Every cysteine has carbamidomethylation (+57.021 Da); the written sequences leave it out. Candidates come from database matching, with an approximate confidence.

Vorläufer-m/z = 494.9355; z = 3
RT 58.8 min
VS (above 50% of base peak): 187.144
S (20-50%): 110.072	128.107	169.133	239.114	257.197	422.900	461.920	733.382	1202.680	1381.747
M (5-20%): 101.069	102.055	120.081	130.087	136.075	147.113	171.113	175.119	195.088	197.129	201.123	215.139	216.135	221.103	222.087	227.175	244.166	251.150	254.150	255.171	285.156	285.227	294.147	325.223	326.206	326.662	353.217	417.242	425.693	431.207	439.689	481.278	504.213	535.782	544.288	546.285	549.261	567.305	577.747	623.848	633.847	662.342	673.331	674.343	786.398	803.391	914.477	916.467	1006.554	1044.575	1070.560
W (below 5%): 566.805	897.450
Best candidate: THISKLEQELER
Conf.: confident, 99%
Elemental formula: C63H107N19O22
Calculated monoisotopic mass: 1481.7838 Da
Matched intensity: 22%
Bond coverage: 9 of 11
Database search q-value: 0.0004
Protein: arginine kinase (Argk3, Q9VF23)
Protein positions: 71-82
Residues the ladder does not order: I3-S4, L10-E11
Matched peaks:
101.069 → immonium Q
102.055 → immonium E
110.072 → immonium H
175.119 → y1
221.103 → b2-H2O
239.114 → b2
417.242 → y3
546.285 → y4
674.343 → y5
803.391 → y6
916.467 → y7
1044.575 → y8
1381.747 → y11
Looks chimeric with: TLPVGVQLEIHM(+15.99)K [z=3] - y1 147.113, b2 215.139, y2 294.147, y3 431.207, y4 544.288, y5 673.331, y7 914.477, y9 1070.560

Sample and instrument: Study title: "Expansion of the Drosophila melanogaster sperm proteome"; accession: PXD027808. Material from Drosophila melanogaster was analysed. Sperm in LDS buffer with reducing agent, 1D SDS-PAGE, in-gel trypsin digestion; nano C18 EASY-spray column, 120 min acetonitrile gradient; Q Exactive, data-dependent Top 20 MS/MS. Conditions of this sample: strain: w1118; material: sperm from seminal vesicles; time: 7 days old; medium: cornmeal medium. Cleaved with trypsin. The instrument used was Q Exactive.